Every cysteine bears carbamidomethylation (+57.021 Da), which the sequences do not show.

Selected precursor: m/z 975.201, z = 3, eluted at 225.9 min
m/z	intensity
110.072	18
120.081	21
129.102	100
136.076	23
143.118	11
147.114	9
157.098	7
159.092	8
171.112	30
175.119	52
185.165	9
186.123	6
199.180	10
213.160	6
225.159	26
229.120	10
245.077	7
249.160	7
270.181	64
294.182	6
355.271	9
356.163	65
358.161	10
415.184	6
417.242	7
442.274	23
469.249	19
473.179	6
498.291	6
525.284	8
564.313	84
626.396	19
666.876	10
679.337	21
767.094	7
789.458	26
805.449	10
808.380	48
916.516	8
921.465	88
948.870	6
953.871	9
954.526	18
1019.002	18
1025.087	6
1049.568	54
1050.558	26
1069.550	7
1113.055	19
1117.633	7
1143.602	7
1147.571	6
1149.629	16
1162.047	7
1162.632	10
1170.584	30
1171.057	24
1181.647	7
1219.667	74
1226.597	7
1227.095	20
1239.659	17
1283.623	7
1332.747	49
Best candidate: IGVLDEGKM(+15.99)KLDYILGLKIEDFLER [99%]
Mods: oxidation on M9
Explained intensity: 61%
Source protein: Small ribosomal subunit protein uS4 (RPS9, P46781)
Residues: 84-108
Taxon: Homo sapiens
Labelled peaks:
* 129.102 = internal GV-28
* 921.465 = y7
* 564.313 = y4
* 1219.667 = y10
* 270.181 = b3
* 1049.568 = y8
* 175.119 = y1
* 1332.747 = y11
* 808.380 = y6
* 171.112 = b2
* 136.076 = immonium Y
* 679.337 = y5
* 120.081 = immonium F
* 143.118 = a2
* 666.876 = y11(2+)
* 358.161 = internal LDE
* 229.120 = internal LD
* 953.871 = precursor-64(3+)
* 185.165 = internal VL-28
* 355.271 = internal LKI
* 525.284 = y8(2+)
* 157.098 = internal GV
* 245.077 = internal DE
* 417.242 = y3
* 213.160 = internal VL
* 498.291 = b5
* 186.123 = internal GK
* 415.184 = internal LDEG

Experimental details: Sample organism: Homo sapiens. Recorded for this sample: material: primary fibroblasts; treatment: untreated control; extract: nuclear protein fraction; method: LC-MS/MS Q Exactive, data-dependent, label-free. The protease used was trypsin. Fragmentation: HCD.